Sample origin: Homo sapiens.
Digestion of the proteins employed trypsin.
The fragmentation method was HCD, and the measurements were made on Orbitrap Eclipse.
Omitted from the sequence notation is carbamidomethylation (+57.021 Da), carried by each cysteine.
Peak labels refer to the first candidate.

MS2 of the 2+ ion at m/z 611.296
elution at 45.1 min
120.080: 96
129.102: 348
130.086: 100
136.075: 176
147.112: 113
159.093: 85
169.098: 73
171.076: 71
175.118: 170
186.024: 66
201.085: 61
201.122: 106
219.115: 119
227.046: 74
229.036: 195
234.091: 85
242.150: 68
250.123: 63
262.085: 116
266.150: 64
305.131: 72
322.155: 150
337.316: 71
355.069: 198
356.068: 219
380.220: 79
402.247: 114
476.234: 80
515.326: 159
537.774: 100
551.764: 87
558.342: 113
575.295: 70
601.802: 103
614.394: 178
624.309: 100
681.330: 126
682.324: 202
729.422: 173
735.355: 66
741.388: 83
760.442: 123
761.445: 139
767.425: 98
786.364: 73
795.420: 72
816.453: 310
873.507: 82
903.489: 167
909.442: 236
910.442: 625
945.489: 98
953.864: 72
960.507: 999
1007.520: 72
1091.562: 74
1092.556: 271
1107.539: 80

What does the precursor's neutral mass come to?
It is 1220.577 Da, since (m/z − 1.00728) × 2 gives that value.

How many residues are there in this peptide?
Its length is 12 residues.

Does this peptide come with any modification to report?
Modifications to report: none.

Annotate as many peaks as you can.
y1 +R (175.12) | y4 +AGV (402.25) | y5 +L (515.33) | y6 +V (614.39) | y7 +D (729.42) | y8 +S (816.45) | y9 +S (903.49) | y10 +G (960.51) | b2 +TC (262.09) | y11-H2O²⁺ (551.76) | a2 (234.09) | internal LAG (242.15)

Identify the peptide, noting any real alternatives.
TCGSSDVLAGVR
Assignment confidence: high

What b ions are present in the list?
b2.

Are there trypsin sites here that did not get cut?
None present.

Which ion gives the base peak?
m/z 960.507 is identified as y10, representing the last 10 residues (GSSDVLAGVR), charge 1+.

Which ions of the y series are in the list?
y1, y4, y5, y6, y7, y8, y9 and y10.